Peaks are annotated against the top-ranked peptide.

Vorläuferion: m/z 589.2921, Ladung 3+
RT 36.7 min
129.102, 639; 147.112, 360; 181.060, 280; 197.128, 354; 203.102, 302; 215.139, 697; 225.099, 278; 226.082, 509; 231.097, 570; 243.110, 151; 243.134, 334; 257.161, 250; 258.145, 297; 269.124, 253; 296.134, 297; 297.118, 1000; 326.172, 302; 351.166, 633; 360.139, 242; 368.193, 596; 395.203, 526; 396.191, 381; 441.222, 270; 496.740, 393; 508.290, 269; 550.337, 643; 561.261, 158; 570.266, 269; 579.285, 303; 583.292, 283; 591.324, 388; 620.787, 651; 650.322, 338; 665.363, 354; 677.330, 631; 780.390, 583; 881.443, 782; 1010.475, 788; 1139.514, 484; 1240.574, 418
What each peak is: [(147.112, "y1"), (550.337, "y4"), (665.363, "y5"), (780.390, "y6"), (881.443, "y7"), (441.222, "y7^2+"), (1010.475, "y8"), (1139.514, "y9"), (570.266, "y9^2+"), (1240.574, "y10"), (620.787, "y10^2+"), (677.330, "y11^2+"), (243.110, "b2"), (129.102, "y1-H2O"), (257.161, "y2-H2O"), (258.145, "y2-NH3"), (496.740, "y8-H2O^2+"), (561.261, "y9-H2O^2+"), (225.099, "b2-H2O"), (226.082, "b2-NH3"), (296.134, "b3-H2O"), (297.118, "b3-NH3"), (395.203, "b4-H2O"), (396.191, "b4-NH3"), (508.290, "b5-H2O"), (583.292, "parent-H2O^3+"), (197.128, "LT-H2O internal"), (203.102, "TE-CO internal"), (215.139, "LT internal"), (231.097, "TE internal"), (360.139, "TEE internal")]
Rank 1: QNAVLTEETDDFKQK
Reliability: very high, 99%
Formula: C75H120N20O29; Calculated monoisotopic mass: 1764.8530 Da; Mass error: +0.8 ppm; Explained intensity: 80%; Backbone bonds with an ion: 10 of 14; Precursor neutral mass: 1764.854 Da; Order not fixed by the main ion series: Q1-N2, A3-V4, F12-Q14

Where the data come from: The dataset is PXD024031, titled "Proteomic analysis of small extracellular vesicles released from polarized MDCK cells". Sample species: Canis lupus familiaris. Sample conditions: strain: MDCK; material: small extracellular vesicles (100,000 g pellet) from conditioned medium; medium: culture medium without fetal bovine serum. For digestion, trypsin was used. Instrument used: Q Exactive.